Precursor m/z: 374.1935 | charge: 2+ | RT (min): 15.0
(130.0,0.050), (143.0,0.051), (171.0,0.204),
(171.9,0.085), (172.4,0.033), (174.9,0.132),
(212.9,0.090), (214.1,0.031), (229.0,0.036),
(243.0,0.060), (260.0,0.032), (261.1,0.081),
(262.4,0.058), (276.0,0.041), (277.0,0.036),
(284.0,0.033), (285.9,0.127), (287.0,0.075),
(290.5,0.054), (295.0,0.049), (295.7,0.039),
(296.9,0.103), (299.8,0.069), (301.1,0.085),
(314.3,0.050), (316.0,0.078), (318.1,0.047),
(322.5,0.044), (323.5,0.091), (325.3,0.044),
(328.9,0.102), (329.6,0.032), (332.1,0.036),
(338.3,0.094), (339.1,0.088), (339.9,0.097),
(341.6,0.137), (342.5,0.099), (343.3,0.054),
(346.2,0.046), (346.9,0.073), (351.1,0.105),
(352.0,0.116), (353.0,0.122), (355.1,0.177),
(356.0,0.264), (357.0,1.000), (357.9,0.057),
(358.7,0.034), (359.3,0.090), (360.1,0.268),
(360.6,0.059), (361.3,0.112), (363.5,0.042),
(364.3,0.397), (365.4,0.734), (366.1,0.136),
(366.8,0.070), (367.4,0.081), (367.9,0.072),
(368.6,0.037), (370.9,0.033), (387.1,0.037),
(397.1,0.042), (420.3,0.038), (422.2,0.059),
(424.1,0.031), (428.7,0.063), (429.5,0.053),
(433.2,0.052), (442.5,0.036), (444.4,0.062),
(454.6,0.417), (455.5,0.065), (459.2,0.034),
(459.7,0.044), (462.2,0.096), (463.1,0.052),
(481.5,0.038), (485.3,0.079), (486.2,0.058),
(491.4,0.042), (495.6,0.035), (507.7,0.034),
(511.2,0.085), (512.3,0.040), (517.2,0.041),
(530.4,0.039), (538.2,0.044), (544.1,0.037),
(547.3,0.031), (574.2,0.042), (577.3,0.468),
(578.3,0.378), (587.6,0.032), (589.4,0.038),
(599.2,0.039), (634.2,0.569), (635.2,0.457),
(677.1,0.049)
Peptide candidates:
  IGDALCR (0.95)
Molecular formula: C30H54N10O10S
Mass error: -2.8 ppm
Cleavages seen: 5 of 6
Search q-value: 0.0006
Protein match: G-protein coupled receptor 183 (GPR183, P32249)
Protein positions: 99-105
Measured neutral mass: 746.372 Da
Fragment matches: {"143.0": "a2", "171.0": "b2", "174.9": "y1", "285.9": "b3", "357.0": "b4", "357.9": "b4 13C", "365.4": "p-H2O++", "462.2": "y4", "577.3": "y5", "634.2": "y6"}

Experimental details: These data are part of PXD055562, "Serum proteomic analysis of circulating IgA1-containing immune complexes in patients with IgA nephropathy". The sample was obtained from Homo sapiens. The study asks which serum proteins travel with IgA1 in circulating immune complexes in IgA nephropathy. Serum IgA1 from patients and healthy controls was purified and separated by size exclusion chromatography into three molecular forms: immune complexes, polymeric IgA1 and monomeric IgA1. Each form was proteolytically digested and its proteome profiled by LC-MS. Recorded for this sample: material: blood serum; extract: polymeric IgA1 fraction. Protein digestion was performed with trypsin. MS instrument: LTQ Orbitrap Velos. Fragment masses are of low resolution, good to about 0.5 m/z.